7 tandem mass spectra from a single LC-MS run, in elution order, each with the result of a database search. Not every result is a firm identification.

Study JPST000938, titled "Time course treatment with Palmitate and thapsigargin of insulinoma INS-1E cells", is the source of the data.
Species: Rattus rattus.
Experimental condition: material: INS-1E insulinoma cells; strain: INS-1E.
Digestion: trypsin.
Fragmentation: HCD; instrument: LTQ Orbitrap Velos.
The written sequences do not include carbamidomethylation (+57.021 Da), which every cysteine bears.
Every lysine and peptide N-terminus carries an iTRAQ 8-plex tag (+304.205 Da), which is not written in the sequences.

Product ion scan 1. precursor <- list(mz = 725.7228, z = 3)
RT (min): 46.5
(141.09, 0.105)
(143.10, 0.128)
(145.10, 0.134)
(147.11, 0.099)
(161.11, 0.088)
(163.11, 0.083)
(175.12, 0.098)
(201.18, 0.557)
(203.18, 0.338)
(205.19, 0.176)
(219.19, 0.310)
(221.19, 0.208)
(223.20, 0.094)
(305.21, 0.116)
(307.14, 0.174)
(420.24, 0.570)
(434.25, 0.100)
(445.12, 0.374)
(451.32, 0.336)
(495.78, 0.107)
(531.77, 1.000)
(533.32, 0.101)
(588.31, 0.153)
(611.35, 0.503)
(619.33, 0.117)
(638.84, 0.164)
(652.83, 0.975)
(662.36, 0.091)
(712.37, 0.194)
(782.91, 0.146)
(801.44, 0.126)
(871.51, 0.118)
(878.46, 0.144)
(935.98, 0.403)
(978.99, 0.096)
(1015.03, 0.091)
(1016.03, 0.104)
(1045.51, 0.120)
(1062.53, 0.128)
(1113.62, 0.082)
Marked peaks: 305.21 (intact tag), 420.24 (b1), 451.32 (y1), 531.77 (b6^2+), 533.32 (b2), 588.31 (b7^2+), 611.35 (y2), 652.83 (b8^2+), 662.36 (b3), 782.91 (b10^2+), 801.44 (b4-17), 871.51 (y4), 878.46 (y11^2+), 1045.51 (b6-17), 1062.53 (b6), 1113.62 (y6)
Candidate: DIEREDIEFICK
Confidence: confident
Competing matches: none found

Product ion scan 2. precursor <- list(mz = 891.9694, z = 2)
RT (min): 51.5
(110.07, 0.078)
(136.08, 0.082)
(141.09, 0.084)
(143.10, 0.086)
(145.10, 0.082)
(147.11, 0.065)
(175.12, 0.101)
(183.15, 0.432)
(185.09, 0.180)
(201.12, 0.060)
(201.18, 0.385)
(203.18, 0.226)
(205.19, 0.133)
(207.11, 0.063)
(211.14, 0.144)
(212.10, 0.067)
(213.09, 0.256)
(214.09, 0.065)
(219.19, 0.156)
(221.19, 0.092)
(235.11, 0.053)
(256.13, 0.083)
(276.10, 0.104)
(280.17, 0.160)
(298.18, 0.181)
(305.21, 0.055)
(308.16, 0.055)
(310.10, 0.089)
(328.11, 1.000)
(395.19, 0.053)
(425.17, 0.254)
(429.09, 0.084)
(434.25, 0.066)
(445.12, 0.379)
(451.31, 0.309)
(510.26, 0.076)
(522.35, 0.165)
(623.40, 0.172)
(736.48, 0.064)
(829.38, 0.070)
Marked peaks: nothing assigned
Candidate: none found

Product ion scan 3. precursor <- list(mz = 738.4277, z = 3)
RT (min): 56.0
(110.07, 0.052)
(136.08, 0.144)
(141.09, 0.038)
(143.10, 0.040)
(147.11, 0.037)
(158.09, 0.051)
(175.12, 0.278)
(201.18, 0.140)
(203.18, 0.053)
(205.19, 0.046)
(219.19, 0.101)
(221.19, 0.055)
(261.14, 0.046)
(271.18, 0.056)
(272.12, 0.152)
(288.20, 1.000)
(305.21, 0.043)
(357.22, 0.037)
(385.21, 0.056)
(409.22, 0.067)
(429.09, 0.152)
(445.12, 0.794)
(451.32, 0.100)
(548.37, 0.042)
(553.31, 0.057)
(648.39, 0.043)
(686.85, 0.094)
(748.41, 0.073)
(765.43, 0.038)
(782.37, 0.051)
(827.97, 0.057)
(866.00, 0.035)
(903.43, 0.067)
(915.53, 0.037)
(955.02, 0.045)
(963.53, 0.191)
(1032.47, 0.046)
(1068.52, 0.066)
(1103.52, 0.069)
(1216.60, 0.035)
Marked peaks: nothing assigned
Candidate: not identified

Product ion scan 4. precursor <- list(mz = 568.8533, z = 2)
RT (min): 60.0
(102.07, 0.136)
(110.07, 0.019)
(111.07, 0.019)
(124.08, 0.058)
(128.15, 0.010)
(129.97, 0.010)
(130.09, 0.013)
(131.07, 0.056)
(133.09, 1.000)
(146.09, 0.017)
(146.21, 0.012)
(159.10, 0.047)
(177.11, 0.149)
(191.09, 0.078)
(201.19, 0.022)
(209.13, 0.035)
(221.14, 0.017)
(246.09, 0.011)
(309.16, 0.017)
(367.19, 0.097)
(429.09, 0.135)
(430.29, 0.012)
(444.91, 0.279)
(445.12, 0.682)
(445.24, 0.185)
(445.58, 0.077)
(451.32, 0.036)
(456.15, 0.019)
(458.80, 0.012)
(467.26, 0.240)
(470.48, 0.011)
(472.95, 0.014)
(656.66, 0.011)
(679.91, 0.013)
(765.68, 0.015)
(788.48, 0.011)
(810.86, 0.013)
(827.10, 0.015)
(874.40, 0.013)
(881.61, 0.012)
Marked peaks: nothing assigned
Candidate: not identified

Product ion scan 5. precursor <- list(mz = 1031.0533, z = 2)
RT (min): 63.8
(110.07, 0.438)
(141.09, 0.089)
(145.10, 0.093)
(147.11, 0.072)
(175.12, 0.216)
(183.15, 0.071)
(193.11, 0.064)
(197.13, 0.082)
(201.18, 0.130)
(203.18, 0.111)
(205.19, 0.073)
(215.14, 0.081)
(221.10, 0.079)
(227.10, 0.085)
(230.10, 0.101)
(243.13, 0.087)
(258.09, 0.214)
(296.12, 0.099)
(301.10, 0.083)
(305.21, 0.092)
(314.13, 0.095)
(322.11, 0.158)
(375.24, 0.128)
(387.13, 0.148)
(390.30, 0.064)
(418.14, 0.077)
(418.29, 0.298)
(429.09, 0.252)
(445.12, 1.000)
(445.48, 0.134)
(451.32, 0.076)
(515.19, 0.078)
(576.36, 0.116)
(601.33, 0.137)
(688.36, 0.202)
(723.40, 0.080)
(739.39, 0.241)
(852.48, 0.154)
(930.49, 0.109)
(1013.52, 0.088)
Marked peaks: nothing assigned
Candidate: unidentified

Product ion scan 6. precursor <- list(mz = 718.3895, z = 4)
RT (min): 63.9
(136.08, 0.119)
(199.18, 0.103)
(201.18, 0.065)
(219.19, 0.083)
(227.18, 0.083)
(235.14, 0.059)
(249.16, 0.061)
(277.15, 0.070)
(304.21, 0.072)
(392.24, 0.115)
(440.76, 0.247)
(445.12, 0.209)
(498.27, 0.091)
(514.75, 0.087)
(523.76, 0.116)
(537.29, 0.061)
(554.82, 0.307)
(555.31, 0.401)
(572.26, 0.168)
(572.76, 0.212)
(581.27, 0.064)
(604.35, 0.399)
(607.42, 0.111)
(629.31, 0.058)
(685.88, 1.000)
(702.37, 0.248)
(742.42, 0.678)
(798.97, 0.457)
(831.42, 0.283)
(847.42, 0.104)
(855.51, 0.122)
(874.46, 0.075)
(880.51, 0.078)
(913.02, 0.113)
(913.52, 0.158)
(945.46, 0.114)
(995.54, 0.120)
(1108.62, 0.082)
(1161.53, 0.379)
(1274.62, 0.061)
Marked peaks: 136.08 (immonium Y), 199.18 (internal IL-28), 227.18 (internal IL), 249.16 (internal IY-28), 277.15 (internal IY), 304.21 (y2^2+), 392.24 (b1), 440.76 (y5^2+), 498.27 (y6^2+), 537.29 (b2-18), 554.82 (y7^2+), 555.31 (b2), 604.35 (y8^2+), 607.42 (y2), 685.88 (y9^2+), 702.37 (b3), 742.42 (y10^2+), 798.97 (y11^2+), 831.42 (b4), 855.51 (y12^2+), 880.51 (y5), 913.02 (y13^2+), 913.52 (y13^2+ iso1), 945.46 (b5), 995.54 (y6), 1108.62 (y7), 1161.53 (b7), 1274.62 (b8)
Candidate: SYFENTDILIYVIDSADRK
Confidence: confident
Competing matches: none found

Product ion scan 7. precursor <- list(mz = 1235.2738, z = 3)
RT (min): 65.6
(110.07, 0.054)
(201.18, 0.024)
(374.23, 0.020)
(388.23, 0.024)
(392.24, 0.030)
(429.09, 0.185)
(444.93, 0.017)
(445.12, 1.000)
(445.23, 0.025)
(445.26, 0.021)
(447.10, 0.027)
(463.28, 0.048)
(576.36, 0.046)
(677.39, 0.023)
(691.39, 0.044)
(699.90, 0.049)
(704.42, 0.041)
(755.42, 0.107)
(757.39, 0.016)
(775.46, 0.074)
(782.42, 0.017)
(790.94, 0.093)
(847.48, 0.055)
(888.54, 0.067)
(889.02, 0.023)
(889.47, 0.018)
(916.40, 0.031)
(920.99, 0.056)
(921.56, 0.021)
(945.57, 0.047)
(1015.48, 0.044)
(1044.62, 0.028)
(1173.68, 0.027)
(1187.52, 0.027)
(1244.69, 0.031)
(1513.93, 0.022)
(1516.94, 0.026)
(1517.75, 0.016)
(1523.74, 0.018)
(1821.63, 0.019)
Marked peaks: 110.07 (immonium H), 392.24 (b1), 445.26 (b2-18), 463.28 (b2), 576.36 (b3), 691.39 (b11^2+), 704.42 (b4), 755.42 (b12^2+), 775.46 (b5), 782.42 (b13-17^2+), 790.94 (b13^2+), 847.48 (b14^2+), 888.54 (b6), 916.40 (y9-64), 920.99 (b15^2+), 945.57 (b7), 1015.48 (y10-64), 1044.62 (b8), 1173.68 (b9), 1187.52 (y12-64), 1244.69 (b10)
Candidate: SALQAIGVEAHQAIM[Oxidation]IGDDIVGDVGGAQQCGM[Oxidation]R
Confidence: fairly confident
Competing matches: none found